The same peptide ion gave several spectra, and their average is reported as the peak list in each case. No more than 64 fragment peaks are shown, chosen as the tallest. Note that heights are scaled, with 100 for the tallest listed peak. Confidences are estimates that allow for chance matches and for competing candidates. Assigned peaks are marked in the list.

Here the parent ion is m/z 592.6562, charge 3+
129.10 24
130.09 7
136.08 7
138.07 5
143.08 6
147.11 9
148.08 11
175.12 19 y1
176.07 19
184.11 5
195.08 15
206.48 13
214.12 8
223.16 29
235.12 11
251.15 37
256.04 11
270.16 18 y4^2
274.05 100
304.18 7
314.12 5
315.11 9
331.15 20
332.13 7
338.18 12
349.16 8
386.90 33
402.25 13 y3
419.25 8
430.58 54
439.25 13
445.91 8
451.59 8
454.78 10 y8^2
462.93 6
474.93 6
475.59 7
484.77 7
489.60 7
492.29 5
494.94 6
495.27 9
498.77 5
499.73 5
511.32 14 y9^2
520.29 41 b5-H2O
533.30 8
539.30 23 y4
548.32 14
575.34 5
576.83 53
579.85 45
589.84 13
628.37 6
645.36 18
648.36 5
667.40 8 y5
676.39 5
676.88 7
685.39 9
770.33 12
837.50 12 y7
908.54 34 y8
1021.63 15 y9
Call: LGRNPH[+79.9663]LAGIKHLNR [confident]
Modifications: phosphorylation on H6; Formula: C74H127N28O21P; Theoretical neutral mass: 1774.9468 Da; Matched intensity: 21%; Protein's organism: Escherichia coli

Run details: Origin (species): Escherichia coli. Fragmented using HCD.